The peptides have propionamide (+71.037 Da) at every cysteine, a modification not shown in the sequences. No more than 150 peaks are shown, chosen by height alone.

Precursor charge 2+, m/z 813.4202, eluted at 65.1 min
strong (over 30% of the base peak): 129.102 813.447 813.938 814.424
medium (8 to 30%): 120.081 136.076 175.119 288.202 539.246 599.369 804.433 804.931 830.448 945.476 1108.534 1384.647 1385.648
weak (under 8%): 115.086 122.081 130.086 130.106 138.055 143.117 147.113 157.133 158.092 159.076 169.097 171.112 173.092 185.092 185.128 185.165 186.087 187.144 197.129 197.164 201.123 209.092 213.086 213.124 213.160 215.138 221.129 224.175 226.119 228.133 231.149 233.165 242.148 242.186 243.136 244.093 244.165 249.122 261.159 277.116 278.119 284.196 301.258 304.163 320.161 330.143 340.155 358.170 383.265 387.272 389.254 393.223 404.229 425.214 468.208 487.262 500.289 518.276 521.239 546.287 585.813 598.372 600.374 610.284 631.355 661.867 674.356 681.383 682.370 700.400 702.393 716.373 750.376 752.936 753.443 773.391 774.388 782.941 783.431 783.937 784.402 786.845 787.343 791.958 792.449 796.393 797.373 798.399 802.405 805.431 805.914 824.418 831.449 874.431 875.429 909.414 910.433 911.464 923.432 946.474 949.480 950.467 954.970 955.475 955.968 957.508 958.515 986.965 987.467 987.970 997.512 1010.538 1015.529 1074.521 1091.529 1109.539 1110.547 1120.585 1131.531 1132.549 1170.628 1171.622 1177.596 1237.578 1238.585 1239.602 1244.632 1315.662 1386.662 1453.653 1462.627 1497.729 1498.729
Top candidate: KLFEYDQALNTQR
How sure: firm, 99%
Modifications: none | Chemical formula: C72H112N20O23 | Calculated mass: 1624.8209 Da | Precursor mass error: +3.0 ppm | Bonds covered: 11 of 12 | Precursor neutral mass: 1624.826 Da | Stretches of unproven order: T11-Q12
Labelled peaks: imm(F) (120.081); imm(Y) (136.076); y(1)-NH3 (158.092); y(1) (175.119); b(2)-H2O (224.175); b(2) (242.186); b(3) (389.254); y(3) (404.229); b(4)-H2O (500.289); y(4) (518.276); y(10)-H2O(2+) (610.284); y(5) (631.355); y(6) (702.393); b(6) (796.393); y(7) (830.448); y(7) isotope (831.449); y(8) (945.476); y(8) isotope (946.474); b(9)-NH3 (1091.529); y(9) (1108.534); y(9) isotope (1109.539); y(9) 2nd isotope (1110.547); y(10) (1237.578); y(10) isotope (1238.585); y(11) (1384.647); y(11) isotope (1385.648); y(11) 2nd isotope (1386.662); y(12) (1497.729); y(12) isotope (1498.729)

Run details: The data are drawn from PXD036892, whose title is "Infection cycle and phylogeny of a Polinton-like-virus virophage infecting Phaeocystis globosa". Sample details: method: Q Exactive HF. The proteins underwent trypsin digestion. The fragmentation method was HCD.